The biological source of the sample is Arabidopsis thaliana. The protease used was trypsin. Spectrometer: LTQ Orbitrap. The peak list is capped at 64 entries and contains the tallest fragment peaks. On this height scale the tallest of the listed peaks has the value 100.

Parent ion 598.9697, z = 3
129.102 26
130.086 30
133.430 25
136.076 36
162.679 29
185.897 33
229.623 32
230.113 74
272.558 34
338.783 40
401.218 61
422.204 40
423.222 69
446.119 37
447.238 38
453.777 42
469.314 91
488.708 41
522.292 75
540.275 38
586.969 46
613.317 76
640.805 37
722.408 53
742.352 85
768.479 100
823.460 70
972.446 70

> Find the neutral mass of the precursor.
The m/z less the proton mass (1.00728), all multiplied by 3, is 1793.887 Da.

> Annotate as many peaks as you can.
* 423.222 = y(3)
* 522.292 = y(4)
* 722.408 = y(6)
* 823.460 = y(7)
* 613.317 = b(5)
* 742.352 = b(6)
* 422.204 = b(7)(2+)
* 972.446 = b(8)
* 129.102 = y(1)-18
* 130.086 = y(1)-17
* 640.805 = y(11)-17(2+)

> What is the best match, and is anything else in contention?
MRPLDETETTVVFEK, firm

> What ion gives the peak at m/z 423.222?
mz=423.222; ion=y(3); description=the last 3 residues (FEK), charge 1+

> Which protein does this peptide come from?
60S ribosome subunit biogenesis protein NIP7 homolog (AXX17_At4g18460, A0A178UZN8), residues 1 to 15; it is shared, with other genes numbering 1.

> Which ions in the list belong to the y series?
y3, y4, y6 and y7.

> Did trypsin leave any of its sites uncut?
No, none.